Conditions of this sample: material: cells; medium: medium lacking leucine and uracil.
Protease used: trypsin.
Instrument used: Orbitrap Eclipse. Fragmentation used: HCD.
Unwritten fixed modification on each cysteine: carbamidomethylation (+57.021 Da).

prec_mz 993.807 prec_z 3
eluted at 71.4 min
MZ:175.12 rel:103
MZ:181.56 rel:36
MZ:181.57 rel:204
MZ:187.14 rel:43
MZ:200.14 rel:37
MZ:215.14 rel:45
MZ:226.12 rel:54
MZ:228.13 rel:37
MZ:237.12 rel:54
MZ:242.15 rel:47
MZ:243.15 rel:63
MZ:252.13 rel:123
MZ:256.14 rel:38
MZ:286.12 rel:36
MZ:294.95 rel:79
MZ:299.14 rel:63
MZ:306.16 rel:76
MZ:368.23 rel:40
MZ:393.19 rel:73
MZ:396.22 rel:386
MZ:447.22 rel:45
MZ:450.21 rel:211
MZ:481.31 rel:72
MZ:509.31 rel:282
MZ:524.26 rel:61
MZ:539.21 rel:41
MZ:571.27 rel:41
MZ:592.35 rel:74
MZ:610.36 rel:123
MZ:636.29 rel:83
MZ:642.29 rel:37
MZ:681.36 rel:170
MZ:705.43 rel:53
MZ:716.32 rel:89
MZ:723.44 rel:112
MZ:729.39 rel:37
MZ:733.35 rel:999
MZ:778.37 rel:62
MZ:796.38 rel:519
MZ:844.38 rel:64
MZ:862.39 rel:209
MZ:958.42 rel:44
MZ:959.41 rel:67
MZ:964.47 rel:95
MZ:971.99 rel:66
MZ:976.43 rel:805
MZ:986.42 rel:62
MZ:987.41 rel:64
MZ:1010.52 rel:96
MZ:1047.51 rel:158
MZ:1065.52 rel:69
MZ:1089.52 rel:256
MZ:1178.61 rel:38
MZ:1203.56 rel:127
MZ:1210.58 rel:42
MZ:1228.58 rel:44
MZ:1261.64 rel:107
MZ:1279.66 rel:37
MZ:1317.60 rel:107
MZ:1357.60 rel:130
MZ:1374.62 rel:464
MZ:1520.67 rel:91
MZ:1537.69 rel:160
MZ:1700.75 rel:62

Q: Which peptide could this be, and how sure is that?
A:
#1 LTPGAK[Acetyl]IGDDPATYYGNNINEPWGSMR (0.99)

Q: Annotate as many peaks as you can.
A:
ion	m/z
y1	175.12
y2	306.16
y3	393.19
y4	450.21
y5	636.29
y6	733.35
y7	862.39
y8	976.43
y9	1089.52
y10	1203.56
y11	1317.60
y12	1374.62
y13	1537.69
y14	1700.75
b2	215.14
b6	610.36
b7	723.44
b10	1010.52
b12	1178.61
b13	1279.66
y6-NH3	716.32
y7-H2O	844.38
y8-H2O	958.42
y8-NH3	959.41
y12-NH3	1357.60
y13-NH3	1520.67
b6-H2O	592.35
b7-H2O	705.43
b13-H2O	1261.64
a2	187.14
int NI-CO	200.14
int PGA	226.12
int NI	228.13
int AK[Acetyl]	242.15
int GNN	286.12
int PGAK[Acetyl]	396.22
int PGAK[Acetyl]I	509.31

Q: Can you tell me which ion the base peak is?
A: That peak, m/z 733.35, is y6: the last 6 residues (PWGSMR), charge 1+.